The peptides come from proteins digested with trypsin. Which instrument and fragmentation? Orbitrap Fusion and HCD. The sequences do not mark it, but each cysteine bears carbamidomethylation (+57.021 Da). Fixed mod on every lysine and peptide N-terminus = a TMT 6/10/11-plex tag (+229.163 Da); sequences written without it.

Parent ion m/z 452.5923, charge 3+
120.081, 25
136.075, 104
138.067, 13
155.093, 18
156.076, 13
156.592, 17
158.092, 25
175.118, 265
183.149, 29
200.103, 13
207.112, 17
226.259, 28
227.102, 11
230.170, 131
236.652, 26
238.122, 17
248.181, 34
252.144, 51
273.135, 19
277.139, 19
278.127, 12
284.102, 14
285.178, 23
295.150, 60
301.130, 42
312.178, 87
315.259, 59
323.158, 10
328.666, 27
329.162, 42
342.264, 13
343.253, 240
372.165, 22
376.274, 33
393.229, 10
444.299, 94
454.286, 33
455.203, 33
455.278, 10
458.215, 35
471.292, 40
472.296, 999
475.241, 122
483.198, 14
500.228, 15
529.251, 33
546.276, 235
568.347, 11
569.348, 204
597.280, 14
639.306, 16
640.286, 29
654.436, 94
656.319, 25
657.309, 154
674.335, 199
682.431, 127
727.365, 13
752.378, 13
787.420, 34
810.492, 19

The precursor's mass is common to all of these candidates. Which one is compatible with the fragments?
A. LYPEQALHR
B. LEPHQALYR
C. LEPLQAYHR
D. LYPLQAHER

C; LEPLQAYHR.

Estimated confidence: confident
Fragment annotation: 136.075 is imm. Y; 156.592 is y2^2+; 158.092 is y1-NH3; 175.118 is y1; 200.103 is internal QA; 227.102 is internal EP; 230.170 is cleaved tag; 238.122 is y3^2+; 273.135 is internal YH-CO; 295.150 is y2-NH3; 301.130 is internal YH; 312.178 is y2; 315.259 is a1; 343.253 is b1; 372.165 is internal AYH; 444.299 is a2; 454.286 is b2-H2O; 458.215 is y3-NH3; 472.296 is b2; 475.241 is y3; 529.251 is y4-NH3; 546.276 is y4; 569.348 is b3; 654.436 is a4; 657.309 is y5-NH3; 674.335 is y5; 682.431 is b4; 787.420 is y6; 810.492 is b5